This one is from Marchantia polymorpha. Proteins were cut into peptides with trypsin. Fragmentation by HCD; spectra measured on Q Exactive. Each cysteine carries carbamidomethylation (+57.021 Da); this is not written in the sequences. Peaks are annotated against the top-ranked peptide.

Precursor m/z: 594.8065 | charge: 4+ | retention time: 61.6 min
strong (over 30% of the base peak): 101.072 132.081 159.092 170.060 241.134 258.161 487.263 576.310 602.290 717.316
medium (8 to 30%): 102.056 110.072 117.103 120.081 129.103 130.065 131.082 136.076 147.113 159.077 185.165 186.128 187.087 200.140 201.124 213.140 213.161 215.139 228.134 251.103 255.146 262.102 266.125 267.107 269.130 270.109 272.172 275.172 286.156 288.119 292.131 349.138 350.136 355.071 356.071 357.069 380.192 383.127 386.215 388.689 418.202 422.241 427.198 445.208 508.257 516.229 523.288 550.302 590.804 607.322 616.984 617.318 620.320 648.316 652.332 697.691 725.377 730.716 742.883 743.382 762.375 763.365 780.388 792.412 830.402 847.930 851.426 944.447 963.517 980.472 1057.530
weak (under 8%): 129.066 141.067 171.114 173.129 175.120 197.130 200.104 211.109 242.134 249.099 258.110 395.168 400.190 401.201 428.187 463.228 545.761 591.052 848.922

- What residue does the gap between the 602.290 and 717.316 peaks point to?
  A residue mass of 115.027, that of aspartate (D), matches the observed gap of 115.026.

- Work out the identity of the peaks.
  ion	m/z
y1	175.120
y2	272.172
y3	386.215
y4	487.263
y5	602.290
y6	717.316
y7	830.402
y8	944.447
y9	1057.530
y13²⁺	742.883
y14²⁺	792.412
y16³⁺	616.984
y18³⁺	697.691
y19³⁺	730.716
b2	286.156
y2-NH3	255.146
y15-NH3²⁺	847.930
b6-NH3²⁺	388.689
a2	258.161
internal IEH	380.192
internal EHQ	395.168
internal IEHQ	508.257
immonium Q	101.072
immonium E	102.056
immonium H	110.072
immonium W	159.092
y16³⁺ iso1	617.318
y13²⁺ iso1	743.382

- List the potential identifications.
  WVIEHQVGNKQLNIDDTNPR
Certainty: 99%

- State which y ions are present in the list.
  y1, y2, y3, y4, y5, y6, y7, y8, y9, y13, y14, y16, y18 and y19.

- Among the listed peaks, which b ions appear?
  b2.

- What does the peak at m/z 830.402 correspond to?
  The signal at m/z 830.402 is annotated y7: the last 7 residues (IDDTNPR), charge 1+.